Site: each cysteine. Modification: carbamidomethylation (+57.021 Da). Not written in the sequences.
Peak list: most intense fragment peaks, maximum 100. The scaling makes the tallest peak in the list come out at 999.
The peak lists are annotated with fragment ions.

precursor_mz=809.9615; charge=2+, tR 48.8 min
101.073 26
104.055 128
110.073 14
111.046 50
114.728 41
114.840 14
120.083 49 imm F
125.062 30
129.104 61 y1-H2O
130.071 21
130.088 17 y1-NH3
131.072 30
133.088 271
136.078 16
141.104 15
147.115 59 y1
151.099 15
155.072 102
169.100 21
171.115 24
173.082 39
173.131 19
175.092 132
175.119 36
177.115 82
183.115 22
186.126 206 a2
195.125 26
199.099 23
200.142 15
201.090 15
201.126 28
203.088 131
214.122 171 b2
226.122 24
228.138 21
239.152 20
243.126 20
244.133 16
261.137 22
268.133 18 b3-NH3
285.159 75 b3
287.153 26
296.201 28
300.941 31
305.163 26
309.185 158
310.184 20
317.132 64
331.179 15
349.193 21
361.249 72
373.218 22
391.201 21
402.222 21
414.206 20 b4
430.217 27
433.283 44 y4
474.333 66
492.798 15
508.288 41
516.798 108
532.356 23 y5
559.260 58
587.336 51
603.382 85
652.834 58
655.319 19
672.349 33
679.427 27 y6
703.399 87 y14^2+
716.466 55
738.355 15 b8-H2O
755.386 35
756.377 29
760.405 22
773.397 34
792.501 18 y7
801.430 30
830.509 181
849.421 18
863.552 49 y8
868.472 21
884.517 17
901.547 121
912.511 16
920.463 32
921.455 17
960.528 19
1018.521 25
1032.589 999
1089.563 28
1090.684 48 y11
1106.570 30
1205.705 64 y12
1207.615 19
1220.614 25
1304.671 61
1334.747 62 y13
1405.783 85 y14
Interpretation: NVAEDGGIALFVGTKK
Confidence in the match: fairly confident
Mods: none; Elemental formula: C72H119N19O23; Precursor mass error: +22.1 ppm; Matched intensity: 21%; Species: Carnobacterium divergens; Order not fixed by the main ion series: N1-V2, G6-I8, G13-K15

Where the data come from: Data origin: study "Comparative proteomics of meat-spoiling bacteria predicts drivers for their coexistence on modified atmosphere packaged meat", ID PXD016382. Experimental condition: material: bacterial cells; medium: meat simulation medium; time: exponential growth phase. The proteins underwent trypsin digestion. Fragmentation by HCD; spectra measured on Q Exactive HF-X.